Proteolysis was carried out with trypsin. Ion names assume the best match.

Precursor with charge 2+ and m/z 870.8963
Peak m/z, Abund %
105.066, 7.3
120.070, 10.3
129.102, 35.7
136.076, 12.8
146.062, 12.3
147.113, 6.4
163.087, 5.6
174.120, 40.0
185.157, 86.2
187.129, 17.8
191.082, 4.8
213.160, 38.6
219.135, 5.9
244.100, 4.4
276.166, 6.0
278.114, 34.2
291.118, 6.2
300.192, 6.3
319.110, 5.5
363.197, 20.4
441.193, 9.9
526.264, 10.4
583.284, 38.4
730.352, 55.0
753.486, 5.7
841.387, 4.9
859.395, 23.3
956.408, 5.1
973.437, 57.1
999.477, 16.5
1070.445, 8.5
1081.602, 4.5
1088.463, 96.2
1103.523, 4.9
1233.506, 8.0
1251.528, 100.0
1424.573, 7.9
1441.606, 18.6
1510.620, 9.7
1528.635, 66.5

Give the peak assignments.
* 136.076 = imm(Y)
* 213.160 = b2
* 276.166 = y2
* 278.114 = internal SW(+3.99)
* 300.192 = b3
* 363.197 = y3
* 526.264 = y4
* 583.284 = y5
* 730.352 = y6
* 841.387 = y7-H2O
* 859.395 = y7
* 956.408 = y8-NH3
* 973.437 = y8
* 1070.445 = y9-H2O
* 1088.463 = y9
* 1251.528 = y10
* 1424.573 = y11-NH3
* 1441.606 = y11
* 1510.620 = y12-H2O
* 1528.635 = y12

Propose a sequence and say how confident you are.
LVSW(+3.99)YDNEFGYSTR
Match probability: 90%

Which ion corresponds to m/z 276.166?
For m/z 276.166, the assignment is y2: the last 2 residues (TR), charge 1+.

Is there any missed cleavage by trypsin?
Zero missed sites.